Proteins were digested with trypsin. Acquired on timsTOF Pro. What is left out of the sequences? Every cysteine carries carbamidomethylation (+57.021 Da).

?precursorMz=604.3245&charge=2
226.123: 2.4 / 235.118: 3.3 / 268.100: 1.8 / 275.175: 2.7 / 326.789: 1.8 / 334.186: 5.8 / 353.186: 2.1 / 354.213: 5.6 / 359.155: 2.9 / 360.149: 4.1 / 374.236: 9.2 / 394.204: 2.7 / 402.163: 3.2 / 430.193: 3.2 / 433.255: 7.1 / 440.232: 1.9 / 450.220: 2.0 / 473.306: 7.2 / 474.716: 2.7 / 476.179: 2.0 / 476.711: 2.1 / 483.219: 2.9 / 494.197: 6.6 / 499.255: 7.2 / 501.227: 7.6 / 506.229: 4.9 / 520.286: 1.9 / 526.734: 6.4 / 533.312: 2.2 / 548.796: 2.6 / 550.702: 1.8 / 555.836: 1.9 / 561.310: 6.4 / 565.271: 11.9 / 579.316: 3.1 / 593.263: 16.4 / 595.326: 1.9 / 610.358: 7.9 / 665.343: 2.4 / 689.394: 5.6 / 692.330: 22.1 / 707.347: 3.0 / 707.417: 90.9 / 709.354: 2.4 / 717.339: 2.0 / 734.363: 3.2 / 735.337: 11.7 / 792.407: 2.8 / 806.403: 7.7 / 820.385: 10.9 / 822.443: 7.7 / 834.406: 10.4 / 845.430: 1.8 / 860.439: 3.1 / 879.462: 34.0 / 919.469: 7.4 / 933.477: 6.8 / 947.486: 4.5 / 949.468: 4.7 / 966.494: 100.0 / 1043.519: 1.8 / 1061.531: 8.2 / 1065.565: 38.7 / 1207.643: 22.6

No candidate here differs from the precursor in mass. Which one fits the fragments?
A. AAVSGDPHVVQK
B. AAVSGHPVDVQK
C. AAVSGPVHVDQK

A, AAVSGDPHVVQK.

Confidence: secure, 99%
Identified fragments:
mz,ion
374.236,y3
473.306,y4
610.358,y5
707.417,y6
354.213,y6(2+)
822.443,y7
879.462,y8
440.232,y8(2+)
966.494,y9
1065.565,y10
501.227,b6
735.337,b8
834.406,b9
933.477,b10
1061.531,b11
949.468,y9-NH3
483.219,b6-H2O
1043.519,b11-H2O
707.347,a8
1207.643,p
235.118,internal-PH
334.186,internal-PHV
359.155,internal-VSGD
433.255,internal-PHVV
561.310,internal-PHVVQ